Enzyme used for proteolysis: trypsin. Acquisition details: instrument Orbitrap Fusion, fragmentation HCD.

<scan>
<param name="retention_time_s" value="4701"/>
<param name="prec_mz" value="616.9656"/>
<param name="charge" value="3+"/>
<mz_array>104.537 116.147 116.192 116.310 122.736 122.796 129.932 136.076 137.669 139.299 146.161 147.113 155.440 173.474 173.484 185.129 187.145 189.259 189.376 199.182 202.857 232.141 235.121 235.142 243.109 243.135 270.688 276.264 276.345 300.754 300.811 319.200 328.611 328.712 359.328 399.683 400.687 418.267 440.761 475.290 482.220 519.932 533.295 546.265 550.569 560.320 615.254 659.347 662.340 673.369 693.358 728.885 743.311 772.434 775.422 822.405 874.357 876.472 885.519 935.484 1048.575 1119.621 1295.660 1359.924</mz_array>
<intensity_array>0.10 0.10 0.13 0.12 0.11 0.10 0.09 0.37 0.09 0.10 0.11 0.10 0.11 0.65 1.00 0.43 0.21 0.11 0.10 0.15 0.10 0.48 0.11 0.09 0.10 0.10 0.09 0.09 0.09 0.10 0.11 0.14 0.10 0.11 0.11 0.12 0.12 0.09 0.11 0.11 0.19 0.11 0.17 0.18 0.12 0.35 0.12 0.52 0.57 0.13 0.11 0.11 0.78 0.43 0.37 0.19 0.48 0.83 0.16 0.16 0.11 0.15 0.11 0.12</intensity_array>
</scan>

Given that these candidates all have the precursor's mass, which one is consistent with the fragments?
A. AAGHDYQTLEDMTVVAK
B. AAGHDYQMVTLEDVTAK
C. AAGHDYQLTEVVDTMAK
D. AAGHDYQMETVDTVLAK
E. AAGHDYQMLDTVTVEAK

Best fit: B
The b and y ion matches total 3 for A, 10 for B, 3 for C, 4 for D and 4 for E.

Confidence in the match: almost certain, 99%
Peak identities: Imm-Y at 136.076, y1 at 147.113, y3 at 319.200, y4 at 418.267, y5 at 533.295, b6 at 615.254, y6 at 662.340, b7 at 743.311, y7 at 775.422, b8 at 874.357, y8 at 876.472
Likely also present: YPNQPEPHLILQADGR, 3+, precursor 616.65. Ions: y2 at 232.141, y5 at 546.265, y6 at 659.347, y7 at 772.434, y8 at 885.519